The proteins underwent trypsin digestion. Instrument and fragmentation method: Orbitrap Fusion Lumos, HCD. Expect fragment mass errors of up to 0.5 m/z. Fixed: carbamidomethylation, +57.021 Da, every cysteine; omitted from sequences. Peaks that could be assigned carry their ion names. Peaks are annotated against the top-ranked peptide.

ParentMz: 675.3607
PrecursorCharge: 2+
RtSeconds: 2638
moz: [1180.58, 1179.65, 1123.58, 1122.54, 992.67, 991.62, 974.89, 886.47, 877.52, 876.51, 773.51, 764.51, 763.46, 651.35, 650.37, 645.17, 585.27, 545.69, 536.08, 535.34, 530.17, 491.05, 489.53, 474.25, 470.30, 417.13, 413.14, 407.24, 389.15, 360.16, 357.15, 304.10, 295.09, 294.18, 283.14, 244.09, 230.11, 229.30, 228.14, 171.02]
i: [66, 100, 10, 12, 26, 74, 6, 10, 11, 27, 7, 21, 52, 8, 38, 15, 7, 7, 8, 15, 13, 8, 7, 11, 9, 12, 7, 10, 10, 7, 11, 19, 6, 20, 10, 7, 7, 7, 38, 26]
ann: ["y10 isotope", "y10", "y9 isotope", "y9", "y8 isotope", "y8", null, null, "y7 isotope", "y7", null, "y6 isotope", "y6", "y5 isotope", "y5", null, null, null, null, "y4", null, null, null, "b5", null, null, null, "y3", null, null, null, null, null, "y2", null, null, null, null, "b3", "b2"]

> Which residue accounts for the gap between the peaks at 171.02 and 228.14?
The gap equals 57.12 and corresponds to glycine (G), which has a residue mass of 57.02.

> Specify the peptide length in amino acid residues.
The peptide is 12 residues long.

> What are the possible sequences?
- AVGMDIIDQIFK	0.99

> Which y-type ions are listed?
y2, y3, y4, y5, y6, y7, y8, y9 and y10.

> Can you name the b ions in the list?
b2, b3 and b5.

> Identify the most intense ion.
m/z 1179.65 is due to y10, that is, the last 10 residues (GMDIIDQIFK), charge 1+.

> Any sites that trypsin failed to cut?
No site was missed.